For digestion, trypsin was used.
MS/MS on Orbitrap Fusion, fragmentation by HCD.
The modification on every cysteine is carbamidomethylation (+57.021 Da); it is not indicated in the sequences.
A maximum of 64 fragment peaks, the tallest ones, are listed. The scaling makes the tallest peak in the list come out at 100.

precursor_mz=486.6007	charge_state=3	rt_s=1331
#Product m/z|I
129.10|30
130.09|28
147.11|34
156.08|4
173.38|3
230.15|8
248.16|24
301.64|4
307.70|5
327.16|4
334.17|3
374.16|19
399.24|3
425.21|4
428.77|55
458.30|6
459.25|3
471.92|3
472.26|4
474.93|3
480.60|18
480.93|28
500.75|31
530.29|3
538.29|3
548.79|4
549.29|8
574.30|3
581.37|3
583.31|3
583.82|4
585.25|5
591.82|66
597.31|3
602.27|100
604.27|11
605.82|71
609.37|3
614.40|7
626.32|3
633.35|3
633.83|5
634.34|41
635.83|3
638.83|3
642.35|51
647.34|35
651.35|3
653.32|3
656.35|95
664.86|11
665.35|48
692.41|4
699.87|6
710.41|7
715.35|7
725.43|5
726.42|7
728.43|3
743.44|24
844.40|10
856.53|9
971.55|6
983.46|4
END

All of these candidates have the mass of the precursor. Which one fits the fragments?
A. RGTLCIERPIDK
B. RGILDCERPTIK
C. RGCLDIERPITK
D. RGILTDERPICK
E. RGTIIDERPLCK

The peptide is RGCLDIERPITK (C). b and y ions matched: 3 for A, 11 for B, 19 for C, 3 for D and 3 for E.

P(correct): 99%
Matched peaks: 129.10 -> y_1-H2O, 130.09 -> y_1-NH3, 147.11 -> y_1, 230.15 -> y_2-H2O, 248.16 -> y_2, 301.64 -> b_5 2+, 307.70 -> y_5 2+, 374.16 -> b_3, 399.24 -> int. IER, 428.77 -> y_7 2+, 458.30 -> y_4, 480.60 -> p-H2O 3+, 480.93 -> p-NH3 3+, 500.75 -> b_8 2+, 549.29 -> b_9 2+, 585.25 -> b_5-NH3, 597.31 -> b_10-NH3 2+, 602.27 -> b_5, 605.82 -> b_10 2+, 614.40 -> y_5, 642.35 -> y_11-H2O 2+, 647.34 -> b_11-H2O 2+, 651.35 -> y_11 2+, 656.35 -> b_11 2+, 715.35 -> b_6, 725.43 -> y_6-H2O, 726.42 -> y_6-NH3, 743.44 -> y_6, 844.40 -> b_7, 856.53 -> y_7, 971.55 -> y_8